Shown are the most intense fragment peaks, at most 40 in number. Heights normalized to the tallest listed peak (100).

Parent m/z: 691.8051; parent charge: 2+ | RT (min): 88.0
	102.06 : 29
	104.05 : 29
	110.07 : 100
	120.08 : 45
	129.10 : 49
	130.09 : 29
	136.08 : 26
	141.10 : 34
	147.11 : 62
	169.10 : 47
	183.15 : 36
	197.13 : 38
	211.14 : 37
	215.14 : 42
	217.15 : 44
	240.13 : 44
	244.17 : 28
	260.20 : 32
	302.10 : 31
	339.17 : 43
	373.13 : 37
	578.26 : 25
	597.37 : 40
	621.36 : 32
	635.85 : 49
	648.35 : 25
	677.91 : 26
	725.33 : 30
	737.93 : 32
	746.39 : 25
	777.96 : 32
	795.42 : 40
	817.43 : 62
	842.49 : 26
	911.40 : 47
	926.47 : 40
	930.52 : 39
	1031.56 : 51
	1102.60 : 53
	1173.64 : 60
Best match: DGEAVWFGCDVGK (99%)
PTMs: none
Calculated mass: 1381.5973 Da
Explained intensity: 24%
Bonds covered: 6 of 12
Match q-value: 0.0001
Source protein: Bleomycin hydrolase (Blmh, Q8R016)
Protein positions: 318-330
Precursor neutral mass: 1381.596 Da
Order not fixed by the main ion series: D1-E3, G8-G12
Matched peaks:
E immonium: 102.06
F immonium: 120.08
y1-H2O: 129.10
y1-NH3: 130.09
y1: 147.11
b3: 302.10
b4: 373.13
y6: 578.26
y7: 725.33
y8: 911.40
Apparently also in the isolation window: LPAATLALEEDLK, charge 2, m/z 692.39; its peaks: b2 211.14, y2 260.20, y6 746.39, y7 817.43, y9 1031.56, y10 1102.60, y11 1173.64

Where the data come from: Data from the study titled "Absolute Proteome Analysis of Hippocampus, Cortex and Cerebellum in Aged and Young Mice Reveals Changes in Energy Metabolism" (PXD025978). The sample comes from Mus musculus. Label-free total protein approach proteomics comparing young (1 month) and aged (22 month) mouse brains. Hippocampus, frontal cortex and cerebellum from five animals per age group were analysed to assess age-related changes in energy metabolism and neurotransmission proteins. Recorded for this sample: strain: C57BL/10J; extract: SDS lysate, MED FASP LysC and trypsin digest. Protein cleavage by trypsin. The measurements used Q Exactive HF as the mass spectrometer and HCD for fragmentation.